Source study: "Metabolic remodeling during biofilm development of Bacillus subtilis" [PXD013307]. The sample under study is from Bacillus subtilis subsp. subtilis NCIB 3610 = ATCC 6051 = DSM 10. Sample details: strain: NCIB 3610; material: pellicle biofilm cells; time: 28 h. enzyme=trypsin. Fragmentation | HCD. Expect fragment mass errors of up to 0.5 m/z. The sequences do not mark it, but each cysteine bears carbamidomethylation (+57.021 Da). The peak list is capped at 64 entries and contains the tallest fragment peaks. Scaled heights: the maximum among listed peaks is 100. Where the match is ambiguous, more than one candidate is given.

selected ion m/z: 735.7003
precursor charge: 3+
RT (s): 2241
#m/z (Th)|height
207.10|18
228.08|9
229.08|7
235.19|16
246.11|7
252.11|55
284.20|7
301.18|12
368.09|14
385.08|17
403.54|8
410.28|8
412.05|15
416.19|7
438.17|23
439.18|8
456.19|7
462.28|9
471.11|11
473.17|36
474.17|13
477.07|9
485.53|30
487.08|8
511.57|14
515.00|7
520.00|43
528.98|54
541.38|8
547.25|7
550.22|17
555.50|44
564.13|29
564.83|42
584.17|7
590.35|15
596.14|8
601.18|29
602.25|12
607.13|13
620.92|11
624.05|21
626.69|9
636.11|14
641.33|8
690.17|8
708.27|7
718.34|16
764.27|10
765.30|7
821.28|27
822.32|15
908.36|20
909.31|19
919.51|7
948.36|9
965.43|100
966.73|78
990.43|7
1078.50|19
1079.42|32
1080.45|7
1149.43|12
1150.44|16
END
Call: HNGEWK[Butyryl]FSAIGSGYQGGLAR, 85%
Monoisotopic mass: 2204.0763 Da; Mass error: +1.3 ppm; Explained intensity: 50%; Cleavages seen: 15 of 19; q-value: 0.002; Protein's organism: Bacillus subtilis; Precursor neutral mass: 2204.079 Da
Fragment assignments:
228.08 → y2-H2O
246.11 → y2
252.11 → b2
301.18 → y6 2+
416.19 → y4
438.17 → b4
439.18 → b4 13C
456.19 → y5-NH3
462.28 → b12 3+
473.17 → y5
474.17 → y5 13C
485.53 → b7 2+
528.98 → b8 2+
564.13 → b9 2+
596.14 → a5
601.18 → y6
602.25 → y6 13C
607.13 → b5-NH3
620.92 → b10 2+
624.05 → b5
690.17 → y19 3+
764.27 → y7
821.28 → y8
908.36 → y9
965.43 → y10
1078.50 → y11
1149.43 → y12